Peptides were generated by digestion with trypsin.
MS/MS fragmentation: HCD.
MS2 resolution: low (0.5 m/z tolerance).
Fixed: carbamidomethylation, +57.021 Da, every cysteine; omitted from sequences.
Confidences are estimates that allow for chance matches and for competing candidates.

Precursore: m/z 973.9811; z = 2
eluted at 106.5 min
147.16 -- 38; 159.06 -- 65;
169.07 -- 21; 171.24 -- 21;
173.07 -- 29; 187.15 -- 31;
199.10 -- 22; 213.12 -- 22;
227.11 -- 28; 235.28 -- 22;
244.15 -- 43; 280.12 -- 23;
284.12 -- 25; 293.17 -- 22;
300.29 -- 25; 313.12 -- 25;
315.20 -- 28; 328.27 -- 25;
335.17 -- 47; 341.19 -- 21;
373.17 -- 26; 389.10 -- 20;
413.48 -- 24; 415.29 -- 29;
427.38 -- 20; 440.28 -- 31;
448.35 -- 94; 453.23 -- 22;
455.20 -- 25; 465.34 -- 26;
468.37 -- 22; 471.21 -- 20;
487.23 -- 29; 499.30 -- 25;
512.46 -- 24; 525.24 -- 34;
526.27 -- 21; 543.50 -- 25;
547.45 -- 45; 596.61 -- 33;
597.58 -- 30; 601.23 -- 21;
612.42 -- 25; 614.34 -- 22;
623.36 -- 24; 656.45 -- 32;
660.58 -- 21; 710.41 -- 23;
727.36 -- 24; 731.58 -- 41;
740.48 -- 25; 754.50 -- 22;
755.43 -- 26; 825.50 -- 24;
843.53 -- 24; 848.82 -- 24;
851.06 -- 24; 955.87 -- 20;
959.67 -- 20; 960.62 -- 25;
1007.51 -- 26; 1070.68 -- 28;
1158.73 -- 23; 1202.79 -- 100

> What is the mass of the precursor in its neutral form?
That works out to 1945.948 Da: (m/z − 1.00728) × 2.

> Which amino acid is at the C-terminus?
Lysine, i.e. K.

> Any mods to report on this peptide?
The answer is no.

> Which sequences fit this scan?
  ADGSWDLNEDLALVLGMK | 99%

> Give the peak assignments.
y1 at 147.16, y3 at 335.17, y4 at 448.35, y5 at 547.45, y6 at 660.58, y7 at 731.58, y9 at 959.67, y11 at 1202.79, b2 at 187.15, b3 at 244.15, y10-H2O at 1070.68, b2-H2O at 169.07, b4-H2O at 313.12, b5-H2O at 499.30, b6-H2O at 614.34, b7-H2O at 727.36